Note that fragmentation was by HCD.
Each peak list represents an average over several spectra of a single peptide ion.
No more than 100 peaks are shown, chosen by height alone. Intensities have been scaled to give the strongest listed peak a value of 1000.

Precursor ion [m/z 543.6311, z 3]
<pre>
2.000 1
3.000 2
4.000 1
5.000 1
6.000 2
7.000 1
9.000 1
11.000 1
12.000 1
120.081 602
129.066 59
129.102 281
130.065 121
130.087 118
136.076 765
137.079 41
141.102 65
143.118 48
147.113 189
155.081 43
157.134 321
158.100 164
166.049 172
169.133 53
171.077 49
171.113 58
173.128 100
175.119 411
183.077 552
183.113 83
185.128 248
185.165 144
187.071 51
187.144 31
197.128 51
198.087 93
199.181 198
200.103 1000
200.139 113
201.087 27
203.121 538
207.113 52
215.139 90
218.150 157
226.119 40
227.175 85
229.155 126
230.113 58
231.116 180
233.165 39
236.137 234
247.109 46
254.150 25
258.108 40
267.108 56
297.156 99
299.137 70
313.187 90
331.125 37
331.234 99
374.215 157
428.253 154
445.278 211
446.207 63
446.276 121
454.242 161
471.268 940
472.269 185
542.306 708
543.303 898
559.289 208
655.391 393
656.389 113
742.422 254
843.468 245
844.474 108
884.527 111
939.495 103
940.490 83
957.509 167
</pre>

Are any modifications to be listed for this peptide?
None.

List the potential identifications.
MVTNLINTSIAPAQR (almost certain)

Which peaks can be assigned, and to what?
y1 at 175.12, a2 at 203.12, b2 at 231.12, y4++ at 236.14, internal-PAQ at 297.16, y3 at 374.22, internal-VTNL at 428.25, b4 at 446.21, y4-NH3 at 454.24, y4 at 471.27, y4 isotope at 472.27, b5 at 559.29, y6 at 655.39, y6 isotope at 656.39, y7 at 742.42, y8 at 843.47, y8 isotope at 844.47, y9-H2O at 939.50, y9-H2O isotope at 940.49, y9 at 957.51

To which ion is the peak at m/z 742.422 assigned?
m/z 742.422, ion y7, the last 7 residues (SIAPAQR), charge 1+.

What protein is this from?
UPF0352 protein YejL (yejL, P0AD24), residues 40 to 54.

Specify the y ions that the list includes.
y1, y3, y4, y6, y7, y8 and y9.

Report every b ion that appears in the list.
b2, b4 and b5.